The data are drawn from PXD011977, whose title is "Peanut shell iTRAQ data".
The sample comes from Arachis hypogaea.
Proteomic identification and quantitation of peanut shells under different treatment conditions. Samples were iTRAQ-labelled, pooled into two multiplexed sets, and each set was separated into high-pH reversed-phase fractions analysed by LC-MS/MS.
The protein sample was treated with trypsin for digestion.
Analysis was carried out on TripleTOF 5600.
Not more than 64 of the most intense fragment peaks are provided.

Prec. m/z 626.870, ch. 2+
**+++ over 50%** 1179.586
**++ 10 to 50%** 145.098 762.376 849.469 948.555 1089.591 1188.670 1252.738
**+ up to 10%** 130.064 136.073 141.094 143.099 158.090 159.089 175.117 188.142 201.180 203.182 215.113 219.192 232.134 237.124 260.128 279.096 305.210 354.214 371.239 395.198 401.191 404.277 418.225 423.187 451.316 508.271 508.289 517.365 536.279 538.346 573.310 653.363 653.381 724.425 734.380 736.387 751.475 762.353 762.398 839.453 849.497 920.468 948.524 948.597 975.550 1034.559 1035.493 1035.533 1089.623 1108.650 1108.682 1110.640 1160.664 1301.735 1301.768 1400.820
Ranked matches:
1. [iTRAQ8plex]-VLYAMPVR (good, 90%)
PTMs: an iTRAQ 8-plex tag on the N-terminus; Cleavages seen: 6 of 7; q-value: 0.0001; Stretches of unproven order: P6-V7
Explained peaks: {"136.07": "imm. Y", "158.09": "y1-NH3", "175.12": "y1", "305.21": "tag ion", "354.21": "y3-NH3", "371.24": "y3", "404.28": "b1", "517.37": "b2", "573.31": "y5", "736.39": "y6", "751.48": "b4", "849.47": "y7", "1252.74": "prec"}
Likely co-fragmented peptide: [iTRAQ8plex]-RDGQTLNVLVTYDANSK[iTRAQ8plex] (4+), giving y1 451.32, y2 538.35, b6 975.55, b7 1089.59, b8 1188.67, b10 1400.82